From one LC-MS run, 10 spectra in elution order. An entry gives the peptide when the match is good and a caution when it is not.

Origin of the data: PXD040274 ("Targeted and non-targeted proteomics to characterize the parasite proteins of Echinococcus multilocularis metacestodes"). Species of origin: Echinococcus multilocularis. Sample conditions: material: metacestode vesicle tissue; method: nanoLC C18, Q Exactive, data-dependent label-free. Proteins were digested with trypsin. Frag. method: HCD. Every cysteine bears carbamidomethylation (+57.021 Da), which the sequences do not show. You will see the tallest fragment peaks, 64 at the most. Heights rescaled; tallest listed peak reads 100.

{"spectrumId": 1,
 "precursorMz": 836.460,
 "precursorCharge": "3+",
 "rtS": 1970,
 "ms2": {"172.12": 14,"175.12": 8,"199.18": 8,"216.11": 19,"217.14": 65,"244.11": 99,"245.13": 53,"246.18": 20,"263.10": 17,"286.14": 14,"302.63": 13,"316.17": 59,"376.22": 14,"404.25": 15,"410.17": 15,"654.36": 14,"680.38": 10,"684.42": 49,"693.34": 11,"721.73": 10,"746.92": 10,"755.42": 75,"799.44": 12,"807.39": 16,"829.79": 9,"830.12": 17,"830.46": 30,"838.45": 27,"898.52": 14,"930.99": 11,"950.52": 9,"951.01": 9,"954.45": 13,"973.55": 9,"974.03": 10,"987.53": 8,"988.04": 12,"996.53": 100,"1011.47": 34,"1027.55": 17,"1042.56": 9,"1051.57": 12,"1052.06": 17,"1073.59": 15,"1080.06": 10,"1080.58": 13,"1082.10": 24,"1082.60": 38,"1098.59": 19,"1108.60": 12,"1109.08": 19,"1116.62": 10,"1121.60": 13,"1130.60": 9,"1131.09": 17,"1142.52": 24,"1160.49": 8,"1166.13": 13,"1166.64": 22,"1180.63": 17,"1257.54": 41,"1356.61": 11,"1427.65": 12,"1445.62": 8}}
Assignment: GWVPTALRDPITRPDGQIQGTVK at M+2 (almost certain)
Protein's organism: Echinococcus multilocularis
Explained peaks: 216.11 a2; 244.11 b2; 246.18 y2; 404.25 y4; 654.36 b12++; 721.73 y20+++; 746.92 y14-NH3++; 755.42 y14++; 829.79 parent-H2O+++; 830.12 parent-NH3+++; 830.46 y8; 838.45 b15++; 930.99 b17++; 974.03 y18-H2O++; 987.53 b18++; 988.04 b18++ iso1; 996.53 b9; 1042.56 y10; 1051.57 b19++; 1073.59 y20-NH3++; 1080.06 b20++; 1082.10 y20++; 1082.60 y20++ iso1; 1121.60 b21-H2O++; 1130.60 b21++; 1180.63 y11-H2O

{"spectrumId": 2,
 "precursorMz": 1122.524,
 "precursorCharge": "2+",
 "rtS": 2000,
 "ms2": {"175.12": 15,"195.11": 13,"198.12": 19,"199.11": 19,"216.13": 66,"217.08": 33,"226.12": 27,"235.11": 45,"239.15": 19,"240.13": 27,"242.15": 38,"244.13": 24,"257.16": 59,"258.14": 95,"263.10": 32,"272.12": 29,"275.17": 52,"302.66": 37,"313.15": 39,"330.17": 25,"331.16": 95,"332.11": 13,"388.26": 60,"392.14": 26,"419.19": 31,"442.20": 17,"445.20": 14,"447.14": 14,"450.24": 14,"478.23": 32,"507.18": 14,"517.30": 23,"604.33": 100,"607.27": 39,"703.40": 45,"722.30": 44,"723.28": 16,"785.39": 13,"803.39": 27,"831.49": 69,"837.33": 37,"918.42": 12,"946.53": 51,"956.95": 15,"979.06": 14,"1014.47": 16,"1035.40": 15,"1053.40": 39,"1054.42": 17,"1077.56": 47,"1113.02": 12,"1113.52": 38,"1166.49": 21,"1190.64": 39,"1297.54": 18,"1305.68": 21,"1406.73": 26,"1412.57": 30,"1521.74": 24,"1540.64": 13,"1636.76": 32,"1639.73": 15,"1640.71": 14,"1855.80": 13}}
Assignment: SKDFEDDTDLMDKVSELQK at M+1 (almost certain)
Protein's organism: Echinococcus multilocularis
Explained peaks: 198.12 b2-H2O; 199.11 b2-NH3; 216.13 b2; 217.08 int. DT; 235.11 int. DF-CO; 242.15 int. LQ; 244.13 int. KD; 257.16 y2-H2O; 258.14 y2-NH3; 263.10 int. DF; 275.17 y2; 313.15 b3-H2O; 330.17 int. TDL; 331.16 b3; 332.11 int. DDT; 388.26 y3; 392.14 int. DFE; 445.20 int. DTDL; 447.14 int. DDTD; 450.24 a4; 478.23 b4; 507.18 int. DFED; 517.30 y4; 604.33 y5; 607.27 b5; 703.40 y6; 722.30 b6; 831.49 y7; 837.33 b7; 946.53 y8; 956.95 y16++; 1014.47 y17++; 1035.40 b9-H2O; 1053.40 b9; 1077.56 y9; 1113.02 parent-H2O++; 1113.52 parent-NH3++; 1166.49 b10; 1190.64 y10; 1297.54 b11; 1305.68 y11; 1406.73 y12; 1412.57 b12; 1521.74 y13; 1540.64 b13; 1636.76 y14; 1639.73 b14; 1855.80 b16

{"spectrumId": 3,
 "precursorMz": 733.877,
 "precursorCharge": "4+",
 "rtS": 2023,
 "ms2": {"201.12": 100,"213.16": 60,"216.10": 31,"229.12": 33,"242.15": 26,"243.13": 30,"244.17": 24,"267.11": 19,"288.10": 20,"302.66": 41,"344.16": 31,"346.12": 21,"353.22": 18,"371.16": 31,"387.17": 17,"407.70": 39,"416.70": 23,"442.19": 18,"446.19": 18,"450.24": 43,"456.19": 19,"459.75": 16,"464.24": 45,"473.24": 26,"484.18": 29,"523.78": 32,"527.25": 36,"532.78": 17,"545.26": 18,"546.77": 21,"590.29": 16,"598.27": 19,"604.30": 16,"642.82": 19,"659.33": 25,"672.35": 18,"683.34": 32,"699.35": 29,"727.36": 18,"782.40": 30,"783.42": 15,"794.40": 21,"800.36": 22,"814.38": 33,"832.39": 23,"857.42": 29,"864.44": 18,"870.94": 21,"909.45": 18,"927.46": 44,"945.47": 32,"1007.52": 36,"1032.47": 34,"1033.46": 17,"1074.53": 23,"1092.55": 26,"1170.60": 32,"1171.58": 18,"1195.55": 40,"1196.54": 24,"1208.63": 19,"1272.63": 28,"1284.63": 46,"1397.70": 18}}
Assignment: EVLEHHSLFVGSQALNYGRPLGHEEL at M+1 (highly likely)
Protein's organism: Echinococcus multilocularis
Explained peaks: 201.12 a2; 213.16 int. VL; 216.10 int. SQ; 229.12 b2; 243.13 y2-H2O; 267.11 int. EH; 344.16 int. GSQA; 407.70 b7-H2O++; 416.70 b7++; 464.24 b8-H2O++; 473.24 b8++; 527.25 y4; 546.77 b9++; 590.29 b5-H2O; 642.82 y11++; 659.33 b12-H2O++; 699.35 y12++; 727.36 b6-H2O; 783.42 b21+++; 794.40 y7; 814.38 b7-H2O; 832.39 b7; 870.94 y16++; 927.46 b8-H2O; 945.47 b8; 1007.52 y9; 1074.53 b9-H2O; 1092.55 b9; 1170.60 y10; 1284.63 y11; 1397.70 y12

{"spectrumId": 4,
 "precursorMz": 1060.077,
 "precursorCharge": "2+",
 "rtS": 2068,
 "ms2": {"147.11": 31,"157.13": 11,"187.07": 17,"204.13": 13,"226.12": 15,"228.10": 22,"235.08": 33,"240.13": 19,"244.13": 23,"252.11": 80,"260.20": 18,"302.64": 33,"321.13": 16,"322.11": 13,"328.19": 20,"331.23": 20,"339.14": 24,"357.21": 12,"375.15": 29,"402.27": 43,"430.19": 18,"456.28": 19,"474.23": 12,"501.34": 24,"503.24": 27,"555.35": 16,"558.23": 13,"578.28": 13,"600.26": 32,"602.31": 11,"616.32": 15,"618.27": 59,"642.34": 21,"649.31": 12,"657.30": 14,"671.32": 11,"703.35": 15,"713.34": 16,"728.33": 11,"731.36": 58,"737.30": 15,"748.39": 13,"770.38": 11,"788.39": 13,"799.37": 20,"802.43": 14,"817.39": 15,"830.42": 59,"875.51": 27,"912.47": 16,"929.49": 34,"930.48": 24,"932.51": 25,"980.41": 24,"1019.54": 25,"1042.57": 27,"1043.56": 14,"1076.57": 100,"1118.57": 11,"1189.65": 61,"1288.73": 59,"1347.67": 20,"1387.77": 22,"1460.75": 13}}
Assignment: MLTKRCSDLEASILLLQK (less likely) / NLSLMGSLLLLIAEASQESK at M+2 (less likely)
The fragments do not clearly separate these candidates.
Explained peaks (best match): 147.11 y1; 501.34 y4; 555.35 y10-H2O++; 929.49 y16-NH3++

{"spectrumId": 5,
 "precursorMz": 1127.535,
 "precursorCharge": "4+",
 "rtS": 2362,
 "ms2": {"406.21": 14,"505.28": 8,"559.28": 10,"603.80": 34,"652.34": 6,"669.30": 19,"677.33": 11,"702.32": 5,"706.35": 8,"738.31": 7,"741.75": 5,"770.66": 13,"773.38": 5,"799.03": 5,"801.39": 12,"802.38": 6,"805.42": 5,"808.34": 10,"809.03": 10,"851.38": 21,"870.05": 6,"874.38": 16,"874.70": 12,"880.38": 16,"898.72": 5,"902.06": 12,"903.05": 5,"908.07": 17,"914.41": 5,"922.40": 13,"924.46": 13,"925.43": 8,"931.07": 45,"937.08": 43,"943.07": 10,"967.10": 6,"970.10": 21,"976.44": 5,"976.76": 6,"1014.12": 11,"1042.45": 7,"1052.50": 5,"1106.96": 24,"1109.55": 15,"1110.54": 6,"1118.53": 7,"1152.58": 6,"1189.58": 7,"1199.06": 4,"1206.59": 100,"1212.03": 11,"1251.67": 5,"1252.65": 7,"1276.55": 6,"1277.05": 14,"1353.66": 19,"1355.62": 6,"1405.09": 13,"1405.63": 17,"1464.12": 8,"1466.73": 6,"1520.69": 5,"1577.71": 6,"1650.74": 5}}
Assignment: DGQRPDGWCQYHDRPSQEPIESTSVLLFPGQGSQFVGMAK at M+2 (highly likely)
Protein's organism: Echinococcus multilocularis
Explained peaks: 406.21 y4; 505.28 y5; 603.80 y12++; 652.34 y6; 669.30 b6; 677.33 y13++; 738.31 b18+++; 770.66 b19+++; 808.34 b20+++; 851.38 b21+++; 880.38 b22+++; 924.46 y9; 943.07 b24+++; 1042.45 b17++; 1106.96 b18++; 1109.55 y11; 1206.59 y12; 1212.03 b20++; 1276.55 b21++; 1277.05 b21++ iso1; 1353.66 y13; 1405.09 b24-H2O++; 1466.73 y14

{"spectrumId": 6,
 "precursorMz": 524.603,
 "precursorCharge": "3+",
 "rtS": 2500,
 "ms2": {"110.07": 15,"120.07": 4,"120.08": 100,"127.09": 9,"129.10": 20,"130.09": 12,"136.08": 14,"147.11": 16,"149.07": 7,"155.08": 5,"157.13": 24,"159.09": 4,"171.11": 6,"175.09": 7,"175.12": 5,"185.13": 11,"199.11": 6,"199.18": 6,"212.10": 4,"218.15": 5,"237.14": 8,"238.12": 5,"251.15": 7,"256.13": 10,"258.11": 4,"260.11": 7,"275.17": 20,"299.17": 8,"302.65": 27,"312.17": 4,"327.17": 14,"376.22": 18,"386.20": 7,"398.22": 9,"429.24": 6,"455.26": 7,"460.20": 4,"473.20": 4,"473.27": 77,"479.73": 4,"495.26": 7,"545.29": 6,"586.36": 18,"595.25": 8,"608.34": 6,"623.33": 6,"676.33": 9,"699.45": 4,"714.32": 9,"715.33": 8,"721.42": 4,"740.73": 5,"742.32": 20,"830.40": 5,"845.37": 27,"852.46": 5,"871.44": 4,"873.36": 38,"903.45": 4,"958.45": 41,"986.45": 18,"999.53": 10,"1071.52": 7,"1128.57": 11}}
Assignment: LAMQEFMILPTGAK with a sodium ion in place of a proton (+21.982 Da) (unlocalised) (highly likely)
Protein's organism: Echinococcus multilocularis
Explained peaks: 120.08 immonium F; 129.10 y1-H2O; 130.09 y1-NH3; 147.11 y1; 157.13 a2; 171.11 int. PT-CO; 185.13 b2; 199.11 int. PT; 218.15 y2; 237.14 y5++; 238.12 int. PTG-H2O; 256.13 int. PTG; 260.11 int. MQ; 275.17 y3; 327.17 int. PTGA; 376.22 y4; 455.26 y5-H2O; 473.27 y5; 586.36 y6; 595.25 b5; 742.32 b6; 845.37 a7; 873.36 b7; 958.45 a8; 986.45 b8; 1128.57 y10

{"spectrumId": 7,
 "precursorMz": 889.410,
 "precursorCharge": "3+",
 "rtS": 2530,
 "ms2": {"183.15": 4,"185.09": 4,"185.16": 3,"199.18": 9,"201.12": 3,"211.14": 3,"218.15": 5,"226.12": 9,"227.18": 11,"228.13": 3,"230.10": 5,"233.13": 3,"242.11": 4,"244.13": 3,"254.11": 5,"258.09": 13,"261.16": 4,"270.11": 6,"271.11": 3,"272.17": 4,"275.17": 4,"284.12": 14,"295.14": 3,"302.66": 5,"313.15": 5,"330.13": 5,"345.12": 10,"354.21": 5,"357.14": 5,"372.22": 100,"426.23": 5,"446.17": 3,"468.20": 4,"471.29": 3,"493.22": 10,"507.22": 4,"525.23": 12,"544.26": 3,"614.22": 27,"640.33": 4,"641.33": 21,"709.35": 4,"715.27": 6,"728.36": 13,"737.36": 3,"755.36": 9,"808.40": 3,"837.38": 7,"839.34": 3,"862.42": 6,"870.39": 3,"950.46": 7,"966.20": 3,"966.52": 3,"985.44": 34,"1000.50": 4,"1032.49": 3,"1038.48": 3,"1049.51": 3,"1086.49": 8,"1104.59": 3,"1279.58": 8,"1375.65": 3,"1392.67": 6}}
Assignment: GPSPADPSQIVDDLWTPCSPGDPGAK at M+2 (highly likely)
Protein's organism: Echinococcus multilocularis
Explained peaks: 185.09 int. PS; 201.12 y2-NH3; 218.15 y2; 226.12 int. PGA; 230.10 int. PC-CO; 242.11 b3; 244.13 y5++; 258.09 int. PC; 270.11 int. PGD; 275.17 y3; 284.12 int. PAD; 295.14 int. PSQ-H2O; 313.15 int. PSQ; 330.13 int. VDD; 345.12 int. PCS; 354.21 y4-H2O; 357.14 int. SPGD; 372.22 y4; 426.23 int. PSQI; 446.17 int. TPCS; 493.22 y10++; 507.22 b6-H2O; 525.23 b6; 614.22 int. PCSPGD; 640.33 int. PSQIVD; 641.33 y7; 728.36 y8; 837.38 b9; 870.39 y9-H2O; 950.46 b10; 985.44 y10; 1032.49 b11-NH3; 1086.49 y11; 1279.58 b13; 1375.65 b14-NH3; 1392.67 b14

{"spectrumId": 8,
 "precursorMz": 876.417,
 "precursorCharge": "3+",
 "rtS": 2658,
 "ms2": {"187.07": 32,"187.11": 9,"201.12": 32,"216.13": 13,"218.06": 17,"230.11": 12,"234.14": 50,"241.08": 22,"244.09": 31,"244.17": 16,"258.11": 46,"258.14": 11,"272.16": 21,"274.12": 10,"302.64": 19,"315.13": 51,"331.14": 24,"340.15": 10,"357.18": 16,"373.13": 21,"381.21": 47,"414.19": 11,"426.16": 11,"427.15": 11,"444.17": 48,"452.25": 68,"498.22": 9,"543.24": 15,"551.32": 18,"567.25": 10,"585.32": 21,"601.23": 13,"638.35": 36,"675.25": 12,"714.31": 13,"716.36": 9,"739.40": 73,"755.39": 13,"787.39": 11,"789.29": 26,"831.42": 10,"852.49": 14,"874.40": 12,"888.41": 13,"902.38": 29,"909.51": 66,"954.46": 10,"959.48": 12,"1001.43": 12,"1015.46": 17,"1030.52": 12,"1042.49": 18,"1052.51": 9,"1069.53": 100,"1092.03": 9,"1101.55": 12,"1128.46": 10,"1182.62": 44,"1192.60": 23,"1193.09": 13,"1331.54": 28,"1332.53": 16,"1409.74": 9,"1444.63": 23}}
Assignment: ADQEVGMFSHDNIICGITSVAFSK at M+1 (almost certain)
Protein's organism: Echinococcus multilocularis
Explained peaks: 187.07 b2; 187.11 int. SV; 216.13 y2-H2O; 218.06 int. CG; 230.11 int. QE-CO; 234.14 y2; 244.09 int. DQ; 258.11 int. QE; 258.14 int. SVA; 272.16 int. GIT; 274.12 int. IC; 315.13 b3; 331.14 int. ICG; 357.18 int. QEV; 373.13 int. DQE; 381.21 y3; 426.16 b4-H2O; 427.15 b4-NH3; 444.17 b4; 452.25 y4; 543.24 b5; 551.32 y5; 638.35 y6; 739.40 y7; 831.42 y15++; 852.49 y8; 909.51 y9; 1042.49 y19++; 1052.51 y10-NH3; 1069.53 y10; 1092.03 y20++; 1182.62 y11; 1331.54 b12; 1409.74 y13; 1444.63 b13

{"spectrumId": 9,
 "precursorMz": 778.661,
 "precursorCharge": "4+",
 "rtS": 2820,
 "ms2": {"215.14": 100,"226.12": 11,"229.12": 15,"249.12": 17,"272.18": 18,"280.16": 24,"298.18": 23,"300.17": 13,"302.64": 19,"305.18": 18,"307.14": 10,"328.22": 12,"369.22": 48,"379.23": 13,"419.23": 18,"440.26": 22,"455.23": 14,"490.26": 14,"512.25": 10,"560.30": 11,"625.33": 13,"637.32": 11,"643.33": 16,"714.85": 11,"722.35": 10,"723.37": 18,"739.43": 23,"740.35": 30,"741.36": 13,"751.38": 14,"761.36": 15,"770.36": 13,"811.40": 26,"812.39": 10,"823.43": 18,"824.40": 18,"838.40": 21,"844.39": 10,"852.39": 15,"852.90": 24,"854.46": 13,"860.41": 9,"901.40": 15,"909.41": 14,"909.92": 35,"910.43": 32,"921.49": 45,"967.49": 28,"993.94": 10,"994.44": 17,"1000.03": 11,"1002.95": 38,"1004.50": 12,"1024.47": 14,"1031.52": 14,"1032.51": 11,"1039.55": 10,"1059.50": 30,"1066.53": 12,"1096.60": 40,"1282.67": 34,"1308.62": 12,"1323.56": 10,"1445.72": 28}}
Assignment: TTPPPYGLDAVGVPVTVYWGGKDWLAPPR at M+2 (highly likely)
Protein's organism: Echinococcus multilocularis
Explained peaks: 272.18 y2; 280.16 int. PVT-H2O; 298.18 int. PVT; 369.22 y3; 379.23 int. LAPP; 440.26 y4; 455.23 int. PPPY; 512.25 int. PPPYG; 625.33 int. PPPYGL; 714.85 y12-NH3++; 723.37 y12++; 739.43 y6; 823.43 y14++; 854.46 y7; 921.49 y16++; 1039.55 y9; 1096.60 y10; 1282.67 y11; 1445.72 y12

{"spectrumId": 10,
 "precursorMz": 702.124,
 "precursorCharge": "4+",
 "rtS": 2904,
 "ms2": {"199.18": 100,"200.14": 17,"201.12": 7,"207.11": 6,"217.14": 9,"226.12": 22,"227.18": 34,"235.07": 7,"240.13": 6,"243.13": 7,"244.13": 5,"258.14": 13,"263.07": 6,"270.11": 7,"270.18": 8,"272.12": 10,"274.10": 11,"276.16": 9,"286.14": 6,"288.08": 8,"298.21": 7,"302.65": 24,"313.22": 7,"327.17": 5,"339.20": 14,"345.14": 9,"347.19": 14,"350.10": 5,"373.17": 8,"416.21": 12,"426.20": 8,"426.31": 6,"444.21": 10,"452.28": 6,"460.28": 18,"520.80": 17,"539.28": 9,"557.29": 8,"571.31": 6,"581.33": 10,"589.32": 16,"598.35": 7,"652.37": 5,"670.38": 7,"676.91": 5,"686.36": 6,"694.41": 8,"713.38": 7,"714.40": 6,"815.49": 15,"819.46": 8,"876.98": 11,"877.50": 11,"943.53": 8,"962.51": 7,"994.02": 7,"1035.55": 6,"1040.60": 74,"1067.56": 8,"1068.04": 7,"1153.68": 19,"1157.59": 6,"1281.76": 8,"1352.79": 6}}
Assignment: LIATDGVFSM[Oxidation]DGDIAKLPQILELAEK at M+2 (almost certain)
Protein's organism: Echinococcus multilocularis
Explained peaks: 199.18 a2; 200.14 int. AK; 226.12 int. PQ; 227.18 b2; 235.07 int. SM[Oxidation]; 243.13 int. LE; 258.14 y2-H2O; 263.07 int. M[Oxidation]D; 272.12 int. DGV; 274.10 int. TDG; 276.16 y2; 286.14 int. GDI; 288.08 int. DGD; 298.21 b3; 313.22 int. IAK; 339.20 int. LPQ; 345.14 int. ATDG; 347.19 y3; 350.10 int. SM[Oxidation]D; 373.17 int. TDGV; 426.31 int. IAKL; 452.28 int. LPQI; 460.28 y4; 520.80 y9++; 571.31 b6; 589.32 y5; 652.37 b7-H2O; 670.38 b7; 676.91 y12++; 694.41 int. PQILEL; 815.49 y7; 819.46 y15++; 876.98 y16++; 943.53 y8; 994.02 y18++; 1040.60 y9; 1067.56 y19++; 1153.68 y10; 1281.76 y11